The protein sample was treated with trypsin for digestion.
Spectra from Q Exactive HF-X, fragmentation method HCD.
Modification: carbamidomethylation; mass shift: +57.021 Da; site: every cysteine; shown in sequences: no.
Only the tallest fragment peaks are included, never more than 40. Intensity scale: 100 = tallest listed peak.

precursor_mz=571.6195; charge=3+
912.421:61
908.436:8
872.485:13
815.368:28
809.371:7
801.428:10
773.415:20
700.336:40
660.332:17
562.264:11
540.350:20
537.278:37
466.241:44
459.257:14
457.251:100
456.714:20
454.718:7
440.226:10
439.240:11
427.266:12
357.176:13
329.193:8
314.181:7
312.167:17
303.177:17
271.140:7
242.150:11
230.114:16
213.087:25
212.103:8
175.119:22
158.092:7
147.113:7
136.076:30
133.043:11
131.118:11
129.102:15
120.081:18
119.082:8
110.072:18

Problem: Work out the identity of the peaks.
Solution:
- 175.119: y1+
- 303.177: y3+
- 466.241: y4+
- 537.278: y5+
- 700.336: y6+
- 815.368: y7+
- 912.421: y8+
- 456.714: y8++
- 314.181: b2+
- 427.266: b3+
- 540.350: b4+
- 801.428: b6+
- 158.092: y1-NH3+
- 213.087: int PD
- 133.043: imm(C(cam))
- 136.076: imm(Y)

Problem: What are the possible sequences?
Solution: AK(+114.04)LICTPDYAYGAR
Chance of being right: 0.99